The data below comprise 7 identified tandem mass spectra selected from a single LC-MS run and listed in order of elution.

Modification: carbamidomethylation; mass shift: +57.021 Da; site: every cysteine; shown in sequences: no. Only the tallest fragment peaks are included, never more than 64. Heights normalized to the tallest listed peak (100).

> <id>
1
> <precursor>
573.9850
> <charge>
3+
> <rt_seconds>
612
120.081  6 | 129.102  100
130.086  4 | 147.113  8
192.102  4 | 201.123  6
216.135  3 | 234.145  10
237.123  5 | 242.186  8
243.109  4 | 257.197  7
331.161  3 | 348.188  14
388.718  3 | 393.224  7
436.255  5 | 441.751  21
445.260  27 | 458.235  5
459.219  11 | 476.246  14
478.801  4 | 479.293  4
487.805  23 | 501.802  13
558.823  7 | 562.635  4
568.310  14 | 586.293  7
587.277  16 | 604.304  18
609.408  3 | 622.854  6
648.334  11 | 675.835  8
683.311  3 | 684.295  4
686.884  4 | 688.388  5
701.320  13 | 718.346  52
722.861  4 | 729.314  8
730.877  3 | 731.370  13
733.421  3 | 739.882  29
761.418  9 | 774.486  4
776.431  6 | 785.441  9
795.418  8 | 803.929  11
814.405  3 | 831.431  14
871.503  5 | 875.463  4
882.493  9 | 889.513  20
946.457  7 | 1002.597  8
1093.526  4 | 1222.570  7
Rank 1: M[Oxidation]AEEKLILKMEQIK [90%]
Peak identities: y1-H2O (129.102); b6 (718.346); y7^2 (445.260); y7 (889.513); precursor-NH3^3 (568.310); b7 (831.431); y8^2 (501.802); b6-NH3 (701.320); y5 (648.334); y1 (147.113); y2-H2O (242.186); y8 (1002.597); y6 (776.431); y7-H2O^2 (436.255); y7-H2O (871.503); y1-NH3 (130.086); b7-NH3 (814.405); y6^2 (388.718); b12^2 (730.877)

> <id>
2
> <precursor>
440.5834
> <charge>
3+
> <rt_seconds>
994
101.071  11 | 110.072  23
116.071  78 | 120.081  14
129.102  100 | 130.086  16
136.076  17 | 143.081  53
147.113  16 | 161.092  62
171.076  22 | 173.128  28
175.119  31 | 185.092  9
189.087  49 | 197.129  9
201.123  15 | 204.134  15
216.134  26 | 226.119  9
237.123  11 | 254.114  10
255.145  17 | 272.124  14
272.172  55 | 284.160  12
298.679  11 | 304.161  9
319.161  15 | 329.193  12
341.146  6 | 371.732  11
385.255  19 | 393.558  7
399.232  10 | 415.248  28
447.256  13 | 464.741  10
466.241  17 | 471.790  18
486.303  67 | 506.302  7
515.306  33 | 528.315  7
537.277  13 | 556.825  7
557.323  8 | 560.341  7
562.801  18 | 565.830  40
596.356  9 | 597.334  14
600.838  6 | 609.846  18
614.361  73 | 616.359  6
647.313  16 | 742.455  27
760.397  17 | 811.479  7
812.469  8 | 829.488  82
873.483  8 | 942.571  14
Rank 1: TYRPELIKDGK [90%]
Peak identities: y1-H2O (129.102); y10^2 (609.846); b6 (760.397); Imm-Y (136.076); y1-NH3 (130.086); b5 (647.313); y1 (147.113); y3 (319.161); y2 (204.134); y4 (447.256); a2 (237.123); b7 (873.483); y5 (560.341); y9^2 (528.315); y10-H2O^2 (600.838)
Further peaks fit a co-eluting peptide: STTSISKQTLPR [z=3] - y1 (175.119); b2 (189.087); y2 (272.172); y3 (385.255); y4 (486.303); y5 (614.361); y6 (742.455); y7 (829.488); y8 (942.571)

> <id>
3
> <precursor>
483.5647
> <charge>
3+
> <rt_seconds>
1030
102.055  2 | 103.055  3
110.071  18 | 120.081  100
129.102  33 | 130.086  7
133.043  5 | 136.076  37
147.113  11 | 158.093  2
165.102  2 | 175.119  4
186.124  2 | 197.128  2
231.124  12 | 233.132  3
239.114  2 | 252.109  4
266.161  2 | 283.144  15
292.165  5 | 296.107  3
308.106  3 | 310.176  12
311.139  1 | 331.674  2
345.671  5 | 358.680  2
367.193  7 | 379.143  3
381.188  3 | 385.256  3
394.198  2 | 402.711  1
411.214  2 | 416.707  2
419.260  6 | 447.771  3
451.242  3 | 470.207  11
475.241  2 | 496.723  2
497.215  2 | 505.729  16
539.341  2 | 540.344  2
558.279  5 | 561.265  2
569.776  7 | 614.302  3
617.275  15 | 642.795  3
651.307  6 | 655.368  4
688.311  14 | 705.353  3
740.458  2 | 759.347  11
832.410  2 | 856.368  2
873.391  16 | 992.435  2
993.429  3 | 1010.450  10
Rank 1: FYKHNAAFCYK [99%]
Peak identities: Imm-F (120.081); Imm-Y (136.076); y1-H2O (129.102); Imm-H (110.071); y8^2 (505.729); y7 (873.391); y4 (617.275); a2 (283.144); y5 (688.311); y2 (310.176); y1 (147.113); y3 (470.207); y6 (759.347); y8 (1010.450); y9^2 (569.776); y1-NH3 (130.086); y10^2 (651.307); Imm-C(cam) (133.043); b4-H2O (558.279); y2-H2O (292.165); b5^2 (345.671); HN internal (252.109); AFC internal (379.143); KHNA internal (451.242); FC internal (308.106); b6^2 (381.188); y8-NH3 (993.429); y8-NH3^2 (497.215); y9-NH3^2 (561.265); b7^2 (416.707); b7 (832.410); y7-NH3 (856.368); KH internal (266.161); b2 (311.139)

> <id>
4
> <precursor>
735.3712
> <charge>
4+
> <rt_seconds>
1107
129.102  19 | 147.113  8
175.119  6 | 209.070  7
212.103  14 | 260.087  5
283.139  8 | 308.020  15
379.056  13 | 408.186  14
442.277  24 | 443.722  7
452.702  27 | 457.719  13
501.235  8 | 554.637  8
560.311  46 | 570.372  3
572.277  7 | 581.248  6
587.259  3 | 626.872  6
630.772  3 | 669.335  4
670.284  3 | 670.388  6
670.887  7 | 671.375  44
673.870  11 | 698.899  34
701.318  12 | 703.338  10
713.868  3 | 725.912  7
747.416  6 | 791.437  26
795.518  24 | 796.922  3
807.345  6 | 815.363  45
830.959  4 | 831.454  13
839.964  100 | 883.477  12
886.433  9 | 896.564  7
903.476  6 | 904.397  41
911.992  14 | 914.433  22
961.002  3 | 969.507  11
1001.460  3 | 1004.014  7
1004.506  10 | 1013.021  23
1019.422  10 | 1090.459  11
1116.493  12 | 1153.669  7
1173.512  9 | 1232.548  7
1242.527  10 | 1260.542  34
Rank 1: ANRTEENVSDGSPNAGSVEQTPKKPGLR [99%]
Peak identities: y16^2 (839.964); y16^3 (560.311); b7 (815.363); y13^2 (698.899); b12 (1260.542); y15^2 (791.437); y4 (442.277); y7 (795.518); y20^2 (1013.021); b8 (914.433); PN internal (212.103); b7^2 (408.186); y18^2 (911.992); b8^2 (457.719); y16-NH3^2 (831.454); b6 (701.318); y17^2 (883.477); b10 (1116.493); y19^2 (969.507); y20-NH3^2 (1004.506); b12-H2O (1242.527); a8 (886.433); b11 (1173.512); b9^2 (501.235); PNA internal (283.139); y8 (896.564); b5 (572.277); y20-H2O^2 (1004.014); a12 (1232.548); y10 (1153.669); y12^2 M+1 (670.887); y11^2 (626.872); y18-NH3^2 (903.476); y12^2 (670.388); y1 (175.119); SDG internal (260.087); y16-H2O^2 (830.959); b12^2 (630.772); b9 (1001.460); y5 (570.372); b11^2 (587.259)

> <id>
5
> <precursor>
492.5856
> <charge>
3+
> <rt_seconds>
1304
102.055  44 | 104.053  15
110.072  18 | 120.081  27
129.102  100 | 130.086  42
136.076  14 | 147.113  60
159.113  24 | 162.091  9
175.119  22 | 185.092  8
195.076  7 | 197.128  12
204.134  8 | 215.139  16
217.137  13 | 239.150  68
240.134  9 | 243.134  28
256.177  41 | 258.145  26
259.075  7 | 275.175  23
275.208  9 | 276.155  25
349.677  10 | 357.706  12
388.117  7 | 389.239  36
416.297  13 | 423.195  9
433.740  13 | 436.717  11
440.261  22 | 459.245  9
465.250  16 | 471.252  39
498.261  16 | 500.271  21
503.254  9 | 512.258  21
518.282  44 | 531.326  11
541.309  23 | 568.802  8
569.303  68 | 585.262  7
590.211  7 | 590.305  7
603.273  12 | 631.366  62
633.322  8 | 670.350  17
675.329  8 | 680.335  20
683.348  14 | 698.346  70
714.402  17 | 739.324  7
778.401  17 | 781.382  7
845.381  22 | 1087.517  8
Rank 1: VRPSEEM[Oxidation]LELEK [99%]
Peak identities: y1-H2O (129.102); b6 (698.346); b2-NH3 (239.150); b5 (569.303); y5 (631.366); y1 (147.113); y4 (518.282); Imm-E (102.055); y1-NH3 (130.086); b2 (256.177); precursor-CH4SO^3 (471.252); y3 (389.239); LE internal (243.134); b2-NH3^2 (120.081); y2-H2O (258.145); y2 (276.155); a5 (541.309); b7 (845.381); b4 (440.261); y4-H2O (500.271); b6-H2O (680.335); y6 (778.401); y6-CH4SO (714.402); a6 (670.350); LE-CO internal (215.139); Imm-M (104.053); b6^2 (349.677); b7^2 (423.195); M[Oxidation]LEL internal (503.254); b9 (1087.517); PS internal (185.092); b7-CH4SO (781.382); PSEEM[Oxidation] internal (590.211)

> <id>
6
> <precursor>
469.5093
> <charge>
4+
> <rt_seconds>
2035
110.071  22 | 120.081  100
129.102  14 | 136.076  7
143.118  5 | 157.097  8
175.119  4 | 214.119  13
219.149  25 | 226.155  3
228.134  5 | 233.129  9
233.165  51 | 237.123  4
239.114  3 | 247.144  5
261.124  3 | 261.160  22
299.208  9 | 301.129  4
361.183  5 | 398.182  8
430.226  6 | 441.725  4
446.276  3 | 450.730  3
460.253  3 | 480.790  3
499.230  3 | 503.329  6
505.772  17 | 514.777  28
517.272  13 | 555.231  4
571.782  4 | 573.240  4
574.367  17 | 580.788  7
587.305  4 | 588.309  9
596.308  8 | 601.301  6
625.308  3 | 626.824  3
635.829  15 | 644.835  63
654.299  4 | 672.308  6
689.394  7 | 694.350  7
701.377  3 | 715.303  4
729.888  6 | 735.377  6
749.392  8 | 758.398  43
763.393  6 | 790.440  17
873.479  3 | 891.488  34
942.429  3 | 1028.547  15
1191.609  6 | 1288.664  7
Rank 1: IFVGGLPYHTTDASLRK [99%]
Peak identities: Imm-F (120.081); y11^2 (644.835); a2 (233.165); y14^2 (758.398); y8 (891.488); y9^2 (514.777); FV-CO internal (219.149); Imm-H (110.071); b2 (261.160); y7 (790.440); y9-H2O^2 (505.772); y5 (574.367); y11-H2O^2 (635.829); y9 (1028.547); y1-H2O (129.102); VGG internal (214.119); PY-CO internal (233.129); PYH internal (398.182); y10^2 (596.308); VG internal (157.097); y14-H2O^2 (749.392); y6 (689.394); y11 (1288.664); Imm-Y (136.076); y4 (503.329); y10 (1191.609); y13^2 (729.888); y11^3 (430.226); FV internal (247.144); GGL internal (228.134); YH internal (301.129); y10-H2O^2 (587.305); PYHTTD internal (715.303); HT internal (239.114); y12^2 (701.377); PY internal (261.124); y8-H2O (873.479); PYHT internal (499.230)

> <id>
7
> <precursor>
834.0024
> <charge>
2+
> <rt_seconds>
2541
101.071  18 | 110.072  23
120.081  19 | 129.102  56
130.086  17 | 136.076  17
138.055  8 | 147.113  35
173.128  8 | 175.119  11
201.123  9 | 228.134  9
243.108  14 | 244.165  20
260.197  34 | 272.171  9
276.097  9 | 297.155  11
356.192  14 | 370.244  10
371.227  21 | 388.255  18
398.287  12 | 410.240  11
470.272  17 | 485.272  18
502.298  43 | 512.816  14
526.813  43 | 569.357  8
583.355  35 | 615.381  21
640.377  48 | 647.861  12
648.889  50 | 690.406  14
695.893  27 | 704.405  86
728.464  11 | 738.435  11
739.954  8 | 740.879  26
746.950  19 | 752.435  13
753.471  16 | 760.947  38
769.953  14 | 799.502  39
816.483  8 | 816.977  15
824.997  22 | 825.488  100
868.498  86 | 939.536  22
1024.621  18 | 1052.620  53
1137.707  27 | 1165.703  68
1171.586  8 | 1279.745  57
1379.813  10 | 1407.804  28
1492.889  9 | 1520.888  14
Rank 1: KLRQNLDALLNQLK [99%]
Peak identities: precursor-NH3^2 (825.488); b7 (868.498); b12^2 (704.405); b10 (1165.703); b11 (1279.745); y1-H2O (129.102); b9 (1052.620); y4 (502.298); b9^2 (526.813); y7 (799.502); b13^2 (760.947); b10^2 (583.355); y1 (147.113); y2 (260.197); b12 (1407.804); b12-NH3^2 (695.893); a10 (1137.707); b8 (939.536); precursor-H2O^2 (824.997); y5 (615.381); y3-NH3 (371.227); Imm-Q (101.071); a9 (1024.621); y4-NH3 (485.272); y3 (388.255); y1-NH3 (130.086); b8^2 (470.272); b6 (753.471); y13^2 (769.953); QN internal (243.108); QNL internal (356.192); b13 (1520.888); b13-NH3^2 (752.435); b3 (398.287); y6 (728.464); a12 (1379.813); y3-H2O (370.244); NL internal (228.134); a13 (1492.889)

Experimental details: The material is from Homo sapiens. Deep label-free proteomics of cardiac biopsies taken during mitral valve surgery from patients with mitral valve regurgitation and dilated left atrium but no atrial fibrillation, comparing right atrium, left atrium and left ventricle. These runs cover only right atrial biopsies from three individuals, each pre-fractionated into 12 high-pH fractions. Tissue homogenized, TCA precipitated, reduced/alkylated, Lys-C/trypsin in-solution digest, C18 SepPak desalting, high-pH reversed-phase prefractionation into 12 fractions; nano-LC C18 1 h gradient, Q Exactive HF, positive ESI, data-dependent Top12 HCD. Recorded for this sample: material: right atrium biopsy; clinical group: mitral valve regurgitation; fraction: 6. Digestion: trypsin. Fragmentation type: HCD.